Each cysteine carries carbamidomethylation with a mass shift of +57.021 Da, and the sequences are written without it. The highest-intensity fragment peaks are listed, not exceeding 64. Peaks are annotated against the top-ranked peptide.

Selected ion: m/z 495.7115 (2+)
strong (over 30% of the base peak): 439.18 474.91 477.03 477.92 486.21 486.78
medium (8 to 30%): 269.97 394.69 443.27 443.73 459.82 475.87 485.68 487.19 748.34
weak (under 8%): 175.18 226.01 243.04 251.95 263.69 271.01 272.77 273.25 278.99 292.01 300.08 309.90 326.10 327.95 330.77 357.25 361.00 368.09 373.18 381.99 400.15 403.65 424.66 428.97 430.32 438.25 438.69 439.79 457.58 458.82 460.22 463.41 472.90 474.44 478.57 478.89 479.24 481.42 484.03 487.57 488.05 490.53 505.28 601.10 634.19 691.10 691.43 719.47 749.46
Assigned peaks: 175.18 -> y1 +R, 505.28 -> y4 +DSQ, 634.19 -> y5 +E, 748.34 -> y7 +GG, 439.18 -> y8^2 +E, 243.04 -> b2 +(+42.01)-AE, 300.08 -> b3 +G, 357.25 -> b4 +G, 486.21 -> b5 +E, 373.18 -> y3-NH3, 486.78 -> parent-H2O^2, 749.46 -> y7 13C
First choice: (+42.01)-AEGGEDSQR
Probability correct: 99%
Modifications: acetylation on the N-terminus | Chemical formula: C37H59N13O19 | Precursor mass error: +3.5 ppm | Share of listed intensity explained: 29% | Cleavages seen: 6 of 8 | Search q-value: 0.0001 | Protein match: AT3g02420/F16B3_5 (At3g02420, Q9M898) | Protein's organism: Arabidopsis thaliana | Neutral mass: 989.408 Da | Residues whose order the peaks leave open: D6-Q8

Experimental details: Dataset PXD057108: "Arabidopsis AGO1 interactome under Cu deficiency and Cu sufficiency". The sample was obtained from Arabidopsis thaliana. Conditions of this sample: strain: Col-0; material: seedlings; time: 12 days growth; extract: Strep-Tactin affinity purification of TST-AGO1 complexes. Proteins were cut into peptides with trypsin. Instrument = Orbitrap Fusion; fragmentation = CID. Fragments were measured at unit resolution, so match them within 0.5 m/z.